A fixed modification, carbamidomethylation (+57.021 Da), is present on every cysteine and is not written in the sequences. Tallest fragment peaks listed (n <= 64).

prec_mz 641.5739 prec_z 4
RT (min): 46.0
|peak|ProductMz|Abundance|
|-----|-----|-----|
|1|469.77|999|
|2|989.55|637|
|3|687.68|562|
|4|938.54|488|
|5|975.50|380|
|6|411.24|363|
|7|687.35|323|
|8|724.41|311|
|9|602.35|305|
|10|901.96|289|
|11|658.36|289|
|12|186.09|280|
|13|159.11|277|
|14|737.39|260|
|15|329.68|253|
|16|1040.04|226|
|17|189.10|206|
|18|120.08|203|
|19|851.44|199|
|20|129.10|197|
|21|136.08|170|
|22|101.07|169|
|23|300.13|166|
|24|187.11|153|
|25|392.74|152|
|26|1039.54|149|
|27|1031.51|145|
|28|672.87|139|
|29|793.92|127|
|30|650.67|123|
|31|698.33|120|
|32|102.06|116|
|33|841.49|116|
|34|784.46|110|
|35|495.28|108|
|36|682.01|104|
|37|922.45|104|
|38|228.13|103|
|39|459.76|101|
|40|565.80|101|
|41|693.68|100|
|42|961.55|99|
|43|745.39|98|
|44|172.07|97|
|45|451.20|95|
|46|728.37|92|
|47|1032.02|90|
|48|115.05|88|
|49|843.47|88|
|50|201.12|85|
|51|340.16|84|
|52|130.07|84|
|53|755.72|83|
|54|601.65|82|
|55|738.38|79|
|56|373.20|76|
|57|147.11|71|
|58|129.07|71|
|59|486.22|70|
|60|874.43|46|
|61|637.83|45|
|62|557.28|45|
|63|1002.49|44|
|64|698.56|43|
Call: GGGQSVQFTDIETLKQESPNGSRK
Probability: 0.99
PTMs: none
Elemental formula: C107H175N33O40
Calculated monoisotopic mass: 2562.2674 Da
Intensity explained: 37%
Source protein: Kinesin-like protein KIF23 (KIF23, Q02241)
Position in protein: 885-908
Taxon: Homo sapiens
Order not shown by the fragments: S5-V6, T13-L14, P19-R23
Peak labels: 975.50 is y17^2, 901.96 is y16^2, 658.36 is y6, 737.39 is y13^2, 329.68 is y6^2, 1040.04 is y18^2 iso1, 120.08 is imm F, 851.44 is y15^2, 129.10 is y1-H2O, 101.07 is imm Q, 300.13 is b4, 1039.54 is y18^2, 672.87 is y12^2, 793.92 is y14^2, 650.67 is y17^3, 102.06 is imm E, 565.80 is y10^2, 745.39 is y7, 172.07 is b3, 728.37 is y7-NH3, 115.05 is b2, 601.65 is y16^3, 373.20 is y7^2, 147.11 is y1, 486.22 is b6, 874.43 is y8, 557.28 is y10-NH3^2, 1002.49 is y9

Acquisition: The sample is from Homo sapiens. Experimental condition: extract: K-GG peptide immunoprecipitation; treatment: none. The sample was digested using trypsin. Fragmentation method: HCD.